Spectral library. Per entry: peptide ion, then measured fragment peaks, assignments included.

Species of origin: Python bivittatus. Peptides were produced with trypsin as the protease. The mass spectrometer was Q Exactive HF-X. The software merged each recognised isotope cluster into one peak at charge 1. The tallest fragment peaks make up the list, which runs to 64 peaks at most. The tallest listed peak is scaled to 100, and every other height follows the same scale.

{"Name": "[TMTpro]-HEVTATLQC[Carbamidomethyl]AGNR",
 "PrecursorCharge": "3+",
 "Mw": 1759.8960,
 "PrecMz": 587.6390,
 "data": [
  {"productMz": 110.072, "relInt": 3, "ann": "imm. H"},
  {"productMz": 145.097, "relInt": 3, "ann": "internal-TA-CO"},
  {"productMz": 158.092, "relInt": 2, "ann": "y1-NH3"},
  {"productMz": 173.092, "relInt": 5, "ann": "internal-TA"},
  {"productMz": 175.119, "relInt": 9, "ann": "y1"},
  {"productMz": 183.113, "relInt": 4, "ann": "internal-VT-H2O"},
  {"productMz": 187.144, "relInt": 6, "ann": "internal-TL-CO"},
  {"productMz": 201.123, "relInt": 3, "ann": "internal-VT"},
  {"productMz": 207.643, "relInt": 11},
  {"productMz": 215.139, "relInt": 3, "ann": "internal-TL"},
  {"productMz": 221.640, "relInt": 22, "ann": "b1²⁺"},
  {"productMz": 242.150, "relInt": 3, "ann": "internal-LQ"},
  {"productMz": 256.129, "relInt": 7, "ann": "internal-TAT-H2O"},
  {"productMz": 272.070, "relInt": 2},
  {"productMz": 272.135, "relInt": 2, "ann": "y2-NH3"},
  {"productMz": 274.140, "relInt": 2, "ann": "internal-TAT"},
  {"productMz": 289.097, "relInt": 2, "ann": "internal-QC[Carbamidomethyl]"},
  {"productMz": 305.214, "relInt": 3, "ann": "cleaved tag"},
  {"productMz": 312.130, "relInt": 2},
  {"productMz": 329.157, "relInt": 2, "ann": "y3-NH3"},
  {"productMz": 343.107, "relInt": 2},
  {"productMz": 346.183, "relInt": 8, "ann": "y3"},
  {"productMz": 400.195, "relInt": 2, "ann": "y4-NH3"},
  {"productMz": 414.278, "relInt": 8, "ann": "a1"},
  {"productMz": 417.220, "relInt": 14, "ann": "y4"},
  {"productMz": 442.273, "relInt": 39, "ann": "b1"},
  {"productMz": 543.320, "relInt": 16, "ann": "a2"},
  {"productMz": 560.224, "relInt": 5, "ann": "y5-NH3"},
  {"productMz": 571.316, "relInt": 100, "ann": "b2"},
  {"productMz": 577.251, "relInt": 33, "ann": "y5"},
  {"productMz": 624.378, "relInt": 5},
  {"productMz": 642.389, "relInt": 24, "ann": "a3"},
  {"productMz": 652.372, "relInt": 2, "ann": "b3-H2O"},
  {"productMz": 670.384, "relInt": 46, "ann": "b3"},
  {"productMz": 687.299, "relInt": 10},
  {"productMz": 688.283, "relInt": 15, "ann": "y6-NH3"},
  {"productMz": 705.310, "relInt": 40, "ann": "y6"},
  {"productMz": 727.405, "relInt": 7},
  {"productMz": 735.410, "relInt": 3},
  {"productMz": 743.436, "relInt": 2, "ann": "a4"},
  {"productMz": 753.421, "relInt": 58, "ann": "b4-H2O"},
  {"productMz": 771.432, "relInt": 25, "ann": "b4"},
  {"productMz": 783.357, "relInt": 2},
  {"productMz": 796.463, "relInt": 2},
  {"productMz": 801.367, "relInt": 2, "ann": "y7-NH3"},
  {"productMz": 818.394, "relInt": 27, "ann": "y7"},
  {"productMz": 824.458, "relInt": 14, "ann": "b5-H2O"},
  {"productMz": 842.468, "relInt": 13, "ann": "b5"},
  {"productMz": 875.416, "relInt": 2},
  {"productMz": 899.486, "relInt": 3},
  {"productMz": 902.415, "relInt": 2, "ann": "y8-NH3"},
  {"productMz": 907.495, "relInt": 5},
  {"productMz": 919.441, "relInt": 27, "ann": "y8"},
  {"productMz": 925.506, "relInt": 38, "ann": "b6-H2O"},
  {"productMz": 943.516, "relInt": 6, "ann": "b6"},
  {"productMz": 972.468, "relInt": 2, "ann": "y9-H2O"},
  {"productMz": 973.454, "relInt": 2, "ann": "y9-NH3"},
  {"productMz": 990.479, "relInt": 19, "ann": "y9"},
  {"productMz": 1010.597, "relInt": 2},
  {"productMz": 1047.499, "relInt": 2},
  {"productMz": 1073.515, "relInt": 3, "ann": "y10-H2O"},
  {"productMz": 1074.504, "relInt": 3, "ann": "y10-NH3"},
  {"productMz": 1091.526, "relInt": 25, "ann": "y10"},
  {"productMz": 1190.595, "relInt": 3, "ann": "y11"}
]}
P(correct): 99%